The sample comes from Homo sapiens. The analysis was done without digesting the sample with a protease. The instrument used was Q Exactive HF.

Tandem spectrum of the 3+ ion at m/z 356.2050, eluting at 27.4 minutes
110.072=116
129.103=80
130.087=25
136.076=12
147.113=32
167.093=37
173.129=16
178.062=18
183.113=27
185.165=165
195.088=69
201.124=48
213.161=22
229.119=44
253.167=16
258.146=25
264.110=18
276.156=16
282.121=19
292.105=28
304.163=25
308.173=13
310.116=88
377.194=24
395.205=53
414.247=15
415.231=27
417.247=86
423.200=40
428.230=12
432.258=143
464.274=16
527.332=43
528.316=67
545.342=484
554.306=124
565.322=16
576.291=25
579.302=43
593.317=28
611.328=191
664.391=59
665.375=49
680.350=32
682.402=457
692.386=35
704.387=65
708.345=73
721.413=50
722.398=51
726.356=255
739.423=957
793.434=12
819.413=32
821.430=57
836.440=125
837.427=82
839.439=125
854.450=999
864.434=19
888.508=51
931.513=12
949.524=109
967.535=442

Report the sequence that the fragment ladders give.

Precursor: m/z 356.2050; charge: 3+; neutral mass: 1065.593 Da.

For the y series, read from the C-terminus and start from water plus a proton (19.018):
y1 147.113: +128.095 = K
y2 276.156: +129.043 = E
y3 432.258: +156.102 = R
y4 545.342: +113.084 = L/I
y5 682.402: +137.060 = H
y6 739.423: +57.021 = G
y7 854.450: +115.027 = D
y8 967.535: +113.085 = L/I
From the last y ion to the intact peptide (MH+): 99.07 = V

For the matched peptide, VLDGHLREK, the calculated mass is 1065.593 Da. These steps cannot tell L from I.

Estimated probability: 99%
What each peak is: y1 147.113; y2 276.156; y3 432.258; y4 545.342; y5 682.402; y6 739.423; y7 854.450; y8 967.535; b2 213.161; y1-H2O 129.103; y1-NH3 130.087; y2-H2O 258.146; y3-H2O 414.247; y3-NH3 415.231; y4-H2O 527.332; y4-NH3 528.316; y5-H2O 664.391; y5-NH3 665.375; y6-H2O 721.413; y6-NH3 722.398; y7-H2O 836.440; y7-NH3 837.427; y8-H2O 949.524; a2 185.165; int. GH-CO 167.093; int. GH 195.088; int. LD-CO 201.124; int. LD 229.119; int. GHL 308.173; int. DGH 310.116; int. LDGH 423.200; int. GHLR 464.274; imm. H 110.072